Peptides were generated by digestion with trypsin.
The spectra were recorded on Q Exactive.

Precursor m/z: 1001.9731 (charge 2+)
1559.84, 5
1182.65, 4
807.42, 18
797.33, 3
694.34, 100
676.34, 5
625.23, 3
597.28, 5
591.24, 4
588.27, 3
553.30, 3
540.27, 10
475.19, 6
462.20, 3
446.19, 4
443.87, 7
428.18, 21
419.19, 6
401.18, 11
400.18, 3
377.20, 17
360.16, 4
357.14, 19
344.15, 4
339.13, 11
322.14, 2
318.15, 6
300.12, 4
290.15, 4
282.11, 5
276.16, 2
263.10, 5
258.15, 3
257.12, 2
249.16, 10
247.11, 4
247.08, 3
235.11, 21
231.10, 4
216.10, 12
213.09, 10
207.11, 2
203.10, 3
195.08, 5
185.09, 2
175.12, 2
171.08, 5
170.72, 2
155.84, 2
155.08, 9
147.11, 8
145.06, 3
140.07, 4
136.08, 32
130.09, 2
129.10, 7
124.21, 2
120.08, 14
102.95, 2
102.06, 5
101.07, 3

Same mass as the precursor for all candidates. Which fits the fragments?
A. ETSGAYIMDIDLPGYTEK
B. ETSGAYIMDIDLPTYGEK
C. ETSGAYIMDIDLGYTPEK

Answer: A (ETSGAYIMDIDLPGYTEK). Ion matches (b and y): 9 for A, 7 for B and 6 for C.

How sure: near certain
Fragment annotation:
y6	694.34
imm(Y)	136.08
b5-H2O	428.18
int(AY)	235.11
b4-H2O	357.14
y7	807.42
y3	377.20
int(SGA)	216.10
y4	540.27
b2-H2O	213.09
int(PG)	155.08
y1	147.11
y1-H2O	129.10
int(PGYT)	419.19
int(PGY)	318.15
int(MDID)	475.19
y5	597.28
y6-H2O	676.34
a1	102.06
b5	446.19
int(DID)	344.15
b2	231.10
b6-H2O	591.24
b3-H2O	300.12
int(IMD)	360.16
int(SG)	145.06
a2	203.10
y2-H2O	258.15
int(MD)	247.08
y2	276.16
int(GYT)	322.14
int(AY-CO)	207.11
y1-NH3	130.09